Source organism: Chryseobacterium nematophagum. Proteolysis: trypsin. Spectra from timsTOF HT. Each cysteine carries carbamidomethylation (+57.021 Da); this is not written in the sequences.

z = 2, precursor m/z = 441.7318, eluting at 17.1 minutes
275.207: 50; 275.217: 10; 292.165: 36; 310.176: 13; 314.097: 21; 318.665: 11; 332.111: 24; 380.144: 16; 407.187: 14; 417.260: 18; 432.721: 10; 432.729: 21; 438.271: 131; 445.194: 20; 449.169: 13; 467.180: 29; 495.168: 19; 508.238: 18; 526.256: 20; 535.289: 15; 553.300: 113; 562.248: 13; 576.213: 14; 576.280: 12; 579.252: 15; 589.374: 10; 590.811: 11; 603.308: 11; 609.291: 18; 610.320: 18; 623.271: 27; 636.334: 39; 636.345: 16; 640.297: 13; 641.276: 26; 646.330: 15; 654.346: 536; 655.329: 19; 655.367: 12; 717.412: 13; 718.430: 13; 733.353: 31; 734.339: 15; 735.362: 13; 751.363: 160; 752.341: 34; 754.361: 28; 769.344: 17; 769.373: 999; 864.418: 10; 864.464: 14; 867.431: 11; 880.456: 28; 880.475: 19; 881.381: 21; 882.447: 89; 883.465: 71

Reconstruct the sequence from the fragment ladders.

Given a precursor m/z of 441.7318 and a charge of 2+, the neutral mass equals 881.449 Da.

Stepping through the y ions from the C-terminus, beginning from water plus a proton (19.018):
y2 275.207: +256.189 = possibly K + K
y3 438.271: +163.064 = Y
y4 553.300: +115.029 = D
y5 654.346: +101.046 = T
y6 769.373: +115.027 = D
Remaining mass between the last y ion and MH+: 113.08 = L/I

From these steps alone: LDTDY[256.189]. I and L are not distinguished.

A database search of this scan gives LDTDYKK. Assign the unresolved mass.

Gap 256.189 -> KK (256.190)
The whole peptide comes to 881.449 Da, against 881.449 measured.

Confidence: very high
Labelled peaks: 275.207 is y2, 292.165 is internal YK, 314.097 is internal DTD-H2O, 332.111 is internal DTD, 380.144 is internal TDY, 432.729 is precursor-H2O++, 438.271 is y3, 445.194 is b4, 508.238 is internal TDYK, 535.289 is y4-H2O, 553.300 is y4, 636.334 is y5-H2O, 654.346 is y5, 751.363 is y6-H2O, 752.341 is y6-NH3, 769.373 is y6